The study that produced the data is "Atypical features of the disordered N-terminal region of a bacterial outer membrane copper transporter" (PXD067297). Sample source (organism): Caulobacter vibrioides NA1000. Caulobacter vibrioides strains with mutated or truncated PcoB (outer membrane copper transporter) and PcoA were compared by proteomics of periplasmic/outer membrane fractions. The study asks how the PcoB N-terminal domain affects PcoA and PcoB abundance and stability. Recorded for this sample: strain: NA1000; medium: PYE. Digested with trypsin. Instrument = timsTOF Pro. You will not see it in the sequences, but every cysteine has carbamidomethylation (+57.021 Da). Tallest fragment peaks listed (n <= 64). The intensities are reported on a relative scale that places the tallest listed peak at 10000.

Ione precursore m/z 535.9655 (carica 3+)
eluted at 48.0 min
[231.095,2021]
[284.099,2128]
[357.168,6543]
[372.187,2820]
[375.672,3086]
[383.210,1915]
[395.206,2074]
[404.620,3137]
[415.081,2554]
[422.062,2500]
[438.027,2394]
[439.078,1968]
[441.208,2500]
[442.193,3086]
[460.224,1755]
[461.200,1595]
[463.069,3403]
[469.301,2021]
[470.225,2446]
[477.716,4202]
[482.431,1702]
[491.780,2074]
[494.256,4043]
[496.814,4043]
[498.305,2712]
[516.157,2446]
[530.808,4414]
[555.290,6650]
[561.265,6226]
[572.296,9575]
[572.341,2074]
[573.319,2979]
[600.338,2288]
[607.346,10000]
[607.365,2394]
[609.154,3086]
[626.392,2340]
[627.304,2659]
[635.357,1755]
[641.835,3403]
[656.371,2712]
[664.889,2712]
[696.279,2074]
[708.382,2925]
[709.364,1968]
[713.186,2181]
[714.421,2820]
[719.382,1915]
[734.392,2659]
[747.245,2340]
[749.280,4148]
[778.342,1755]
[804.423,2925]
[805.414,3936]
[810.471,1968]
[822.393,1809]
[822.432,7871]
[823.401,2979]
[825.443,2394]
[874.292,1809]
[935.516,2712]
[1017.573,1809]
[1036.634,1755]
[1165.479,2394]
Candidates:
#1 ASTQALVLNTLAFEK [90%]
Chemical formula: C72H120N18O23; Calculated mass: 1604.8774 Da; Error: -1.7 ppm; Share of listed intensity explained: 28%; Backbone bonds with an ion: 6 of 14; Measured neutral mass: 1604.875 Da; Stretches of unproven order: A1-L6, A12-K15
Peak annotations: y4 494.256, y5 +L 607.346, y6 +T 708.382, y7 +N 822.432, y8 +L 935.516, b6 572.296, y7-H2O 804.423, y7-NH3 805.414, y9-NH3 1017.573, y12-H2O++ 664.889, b5-H2O 441.208, b5-NH3 442.193